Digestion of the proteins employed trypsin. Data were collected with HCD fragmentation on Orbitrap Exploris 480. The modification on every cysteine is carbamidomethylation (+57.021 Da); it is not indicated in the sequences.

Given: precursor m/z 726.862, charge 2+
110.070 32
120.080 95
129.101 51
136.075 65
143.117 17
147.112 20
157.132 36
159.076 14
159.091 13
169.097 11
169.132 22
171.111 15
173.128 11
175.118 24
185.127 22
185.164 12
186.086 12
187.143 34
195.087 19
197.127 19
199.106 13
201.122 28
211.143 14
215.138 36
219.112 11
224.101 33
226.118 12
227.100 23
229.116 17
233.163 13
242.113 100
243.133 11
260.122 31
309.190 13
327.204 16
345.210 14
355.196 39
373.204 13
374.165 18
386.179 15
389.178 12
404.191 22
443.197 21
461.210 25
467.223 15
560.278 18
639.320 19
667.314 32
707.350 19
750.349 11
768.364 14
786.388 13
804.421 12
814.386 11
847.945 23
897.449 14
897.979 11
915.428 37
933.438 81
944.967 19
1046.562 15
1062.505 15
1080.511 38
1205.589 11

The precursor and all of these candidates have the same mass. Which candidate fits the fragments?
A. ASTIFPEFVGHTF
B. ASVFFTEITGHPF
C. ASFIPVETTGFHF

A: ASTIFPEFVGHTF. b and y ions with a match: 10 for A, 1 for B and 1 for C.

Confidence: confident, 99%
Annotation: Imm-H at 110.070 | Imm-F at 120.080 | b2 at 159.076 | internal TI-CO at 187.143 | internal GH at 195.087 | internal TI-H2O at 197.127 | internal PE-CO at 199.106 | internal TI at 215.138 | internal PE at 227.100 | b3-H2O at 242.113 | b3 at 260.122 | a4 at 345.210 | b4-H2O at 355.196 | b4 at 373.204 | internal FPE at 374.165 | y3-H2O at 386.179 | y3 at 404.191 | y4-H2O at 443.197 | y4 at 461.210 | y8++ at 467.223 | y5 at 560.278 | internal PEFVGH at 667.314 | y6 at 707.350 | y8-H2O at 915.428 | y8 at 933.438 | y9-H2O at 1062.505 | y9 at 1080.511